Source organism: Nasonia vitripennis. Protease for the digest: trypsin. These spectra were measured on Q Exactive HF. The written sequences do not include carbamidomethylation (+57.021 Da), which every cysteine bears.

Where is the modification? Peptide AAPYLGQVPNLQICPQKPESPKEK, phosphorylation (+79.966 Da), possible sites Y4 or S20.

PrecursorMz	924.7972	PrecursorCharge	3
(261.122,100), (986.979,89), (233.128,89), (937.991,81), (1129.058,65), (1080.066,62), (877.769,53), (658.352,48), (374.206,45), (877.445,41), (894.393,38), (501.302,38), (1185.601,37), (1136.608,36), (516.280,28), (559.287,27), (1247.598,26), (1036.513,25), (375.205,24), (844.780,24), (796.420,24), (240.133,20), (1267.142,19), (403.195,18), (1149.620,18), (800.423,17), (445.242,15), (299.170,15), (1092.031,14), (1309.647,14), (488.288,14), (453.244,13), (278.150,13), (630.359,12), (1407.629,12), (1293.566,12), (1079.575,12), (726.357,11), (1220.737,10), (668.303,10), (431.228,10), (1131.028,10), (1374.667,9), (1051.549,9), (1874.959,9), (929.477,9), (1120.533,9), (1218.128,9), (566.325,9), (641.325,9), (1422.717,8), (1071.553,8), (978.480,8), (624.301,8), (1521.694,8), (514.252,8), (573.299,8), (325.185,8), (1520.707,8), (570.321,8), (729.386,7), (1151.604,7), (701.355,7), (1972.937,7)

The location is S20: AAPYLGQVPNLQICPQKPES[+79.9663]PKEK. The signal assigned to y7 at 894.393, y16²⁺ at 986.979 and y19²⁺ at 1129.058 is compatible with S20 and not with Y4.

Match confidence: 0.99
Labelled peaks: 501.302 y4, 668.303 y5, 894.393 y7, 1247.598 y10, 624.301 y10²⁺, 1407.629 y11, 1520.707 y12, 1972.937 y16, 986.979 y16²⁺, 1036.513 y17²⁺, 1129.058 y19²⁺, 1185.601 y20²⁺, 1267.142 y21²⁺, 240.133 b3, 403.195 b4, 516.280 b5, 573.299 b6, 701.355 b7, 800.423 b8, 570.321 y5-H3PO4, 796.420 y7-H3PO4, 1149.620 y10-H3PO4, 1309.647 y11-H3PO4, 1422.717 y12-H3PO4, 1874.959 y16-H3PO4, 937.991 y16-H3PO4²⁺, 978.480 y16-NH3²⁺, 1051.549 y18-H3PO4²⁺, 1092.031 y18-NH3²⁺, 1080.066 y19-H3PO4²⁺, 1120.533 y19-NH3²⁺, 1136.608 y20-H3PO4²⁺, 1218.128 y21-H3PO4²⁺, 488.288 a5, 233.128 int PY-CO, 261.122 int PY, 299.170 int LGQ, 325.185 int QVP, 374.206 int PYL, 431.228 int PYLG, 445.242 int APYL, 453.244 int PNLQ, 559.287 int PYLGQ, 566.325 int PNLQI, 658.352 int PYLGQV, 726.357 int PNLQIC